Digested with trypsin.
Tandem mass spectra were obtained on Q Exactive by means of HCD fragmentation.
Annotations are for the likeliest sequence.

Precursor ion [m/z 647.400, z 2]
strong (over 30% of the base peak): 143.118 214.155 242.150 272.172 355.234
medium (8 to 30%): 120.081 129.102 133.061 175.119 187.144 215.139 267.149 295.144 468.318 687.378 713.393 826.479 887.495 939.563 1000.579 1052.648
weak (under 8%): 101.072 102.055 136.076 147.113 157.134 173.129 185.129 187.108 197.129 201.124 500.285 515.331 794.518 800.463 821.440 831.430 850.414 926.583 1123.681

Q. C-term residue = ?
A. R (arginine).

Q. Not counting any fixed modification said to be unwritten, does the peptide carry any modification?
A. Yes, it is modified: carbamidomethylation on the N-terminus.

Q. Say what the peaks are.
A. a1+ at 143.118, internal AL-CO at 157.134, y1+ at 175.119, internal AL at 185.129, a2+ at 214.155, b2+ at 242.150, y2+ at 272.172, b3+ at 355.234, b4+ at 468.318, y4+ at 500.285, y6+ at 713.393, b7+ at 794.518, y7+ at 826.479, y8+ at 939.563, y9+ at 1052.648, y10+ at 1123.681

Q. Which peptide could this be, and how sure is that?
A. [Carbamidomethyl]-LALLLNVIDPR (confidence 85%)

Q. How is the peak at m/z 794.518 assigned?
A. The ion b7+ accounts for m/z 794.518: the first 7 residues (LALLLNV), charge 1+.